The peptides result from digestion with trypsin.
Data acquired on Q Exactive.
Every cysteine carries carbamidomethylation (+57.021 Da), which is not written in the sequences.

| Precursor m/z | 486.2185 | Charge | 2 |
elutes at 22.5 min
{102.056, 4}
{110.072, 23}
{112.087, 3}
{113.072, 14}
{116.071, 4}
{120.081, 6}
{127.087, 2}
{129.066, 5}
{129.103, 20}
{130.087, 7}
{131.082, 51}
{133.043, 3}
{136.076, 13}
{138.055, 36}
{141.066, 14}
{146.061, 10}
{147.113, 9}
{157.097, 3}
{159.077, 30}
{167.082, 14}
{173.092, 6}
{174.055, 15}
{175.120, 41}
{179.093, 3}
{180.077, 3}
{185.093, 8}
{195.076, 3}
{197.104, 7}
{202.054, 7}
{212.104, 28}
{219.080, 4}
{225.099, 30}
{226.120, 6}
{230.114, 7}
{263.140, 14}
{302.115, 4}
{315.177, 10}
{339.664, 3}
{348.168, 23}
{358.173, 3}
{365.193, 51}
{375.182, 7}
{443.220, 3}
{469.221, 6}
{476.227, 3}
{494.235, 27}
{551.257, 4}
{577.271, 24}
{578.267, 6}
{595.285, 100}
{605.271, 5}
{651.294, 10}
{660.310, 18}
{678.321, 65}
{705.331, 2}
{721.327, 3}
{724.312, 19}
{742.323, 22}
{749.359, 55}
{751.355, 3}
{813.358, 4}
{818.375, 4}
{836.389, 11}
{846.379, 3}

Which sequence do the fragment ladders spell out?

Neutral mass 970.422 Da (precursor m/z 486.2185, 2+).

Beginning at water plus a proton (19.018), read the y ions from the C-terminus:
y1 175.120: +156.102 = R
y2 365.193: +190.073 = W(+3.99)
y3 494.235: +129.042 = E
y4 595.285: +101.050 = T
y5 742.323: +147.038 = M(+15.99)
y6 813.358: +71.035 = A
Remainder from the last y ion to MH+: 158.07 = a gap that could be A + S, or G + T

The b ions, taken from the N-terminus, build up from a proton (1.007):
b2 159.077: +158.070 = a gap that could be A + S, or G + T
b3 230.114: +71.037 = A

Sequence with mass gaps: <gap 158.070>AM(ox)TEW(kyn)R.

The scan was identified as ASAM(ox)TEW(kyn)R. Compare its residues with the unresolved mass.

- AS: calculated 158.069, observed 158.070
Peptide mass: 970.418 Da (calculated).

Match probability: 90%
Annotated peaks: 595.285 [y4]; 678.321 [y5-CH4SO]; 749.359 [y6-CH4SO]; 131.082 [a2]; 365.193 [y2]; 175.120 [y1]; 159.077 [b2]; 212.104 [b3-H2O]; 494.235 [y3]; 577.271 [y4-H2O]; 348.168 [y2-NH3]; 742.323 [y5]; 724.312 [y5-H2O]; 141.066 [b2-H2O]; 836.389 [y7-CH4SO]; 230.114 [b3]; 813.358 [y6]; 102.056 [immonium E]; 219.080 [internal AM(ox)]; 476.227 [y3-H2O]; 112.087 [immonium R-NH3]